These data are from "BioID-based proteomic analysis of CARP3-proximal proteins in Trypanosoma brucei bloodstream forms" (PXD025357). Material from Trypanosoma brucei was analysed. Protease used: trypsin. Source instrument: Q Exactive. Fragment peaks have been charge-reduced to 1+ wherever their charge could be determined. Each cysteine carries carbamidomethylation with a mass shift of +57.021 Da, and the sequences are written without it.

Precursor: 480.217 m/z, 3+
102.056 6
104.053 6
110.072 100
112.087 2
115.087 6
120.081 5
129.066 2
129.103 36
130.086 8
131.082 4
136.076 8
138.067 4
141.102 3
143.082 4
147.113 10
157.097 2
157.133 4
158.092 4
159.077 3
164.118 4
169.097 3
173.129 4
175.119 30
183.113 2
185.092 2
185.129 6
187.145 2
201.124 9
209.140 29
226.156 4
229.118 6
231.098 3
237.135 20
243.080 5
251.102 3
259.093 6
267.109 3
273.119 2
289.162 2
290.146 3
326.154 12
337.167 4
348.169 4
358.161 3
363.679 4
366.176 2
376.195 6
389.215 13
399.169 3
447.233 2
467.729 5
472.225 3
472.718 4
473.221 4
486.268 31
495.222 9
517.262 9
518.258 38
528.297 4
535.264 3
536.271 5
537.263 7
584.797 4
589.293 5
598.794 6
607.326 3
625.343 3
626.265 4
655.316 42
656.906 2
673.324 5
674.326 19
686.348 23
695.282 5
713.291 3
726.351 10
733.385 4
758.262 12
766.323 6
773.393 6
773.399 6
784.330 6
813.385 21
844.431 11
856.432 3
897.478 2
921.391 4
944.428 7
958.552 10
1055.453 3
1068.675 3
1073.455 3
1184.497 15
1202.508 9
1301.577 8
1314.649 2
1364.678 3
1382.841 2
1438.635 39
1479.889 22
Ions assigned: 102.056: imm. E; 104.053: imm. M; 110.072: imm. H; 112.087: imm. R-NH3; 131.082: internal-SA-CO; 158.092: y1-NH3; 159.077: internal-SA; 175.119: y1; 201.124: internal-VE-CO; 209.140: a2; 229.118: internal-VE; 231.098: internal-EE-CO; 237.135: b2; 259.093: internal-EE; 267.109: internal-HE; 273.119: y2-NH3; 290.146: y2; 348.169: b3-H2O; 358.161: internal-VEE; 363.679: y6^2; 366.176: b3; 389.215: y3; 472.718: y8^2; 473.221: y8^2+i; 495.222: b4; 518.258: y4; 626.265: b5; 655.316: y5; 695.282: b6-H2O; 713.291: b6; 726.351: y6; 766.323: b7-H2O; 784.330: b7; 813.385: y7; 921.391: b8; 944.428: y8; 1055.453: y9-H2O; 1073.455: y9; 1184.497: y10-H2O; 1202.508: y10; 1301.577: y11; 1438.635: precursor
Putative IDs:
* HVEEMSAHEVDR 99%
Modified residues: none
Calculated mass: 1437.6307 Da
Matched intensity: 57%
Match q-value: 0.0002
From protein: Uncharacterized protein (Tb08.28F14.240, Q57W86)
Taxon: Trypanosoma brucei
Measured neutral mass: 1437.629 Da
Order not shown by the fragments: none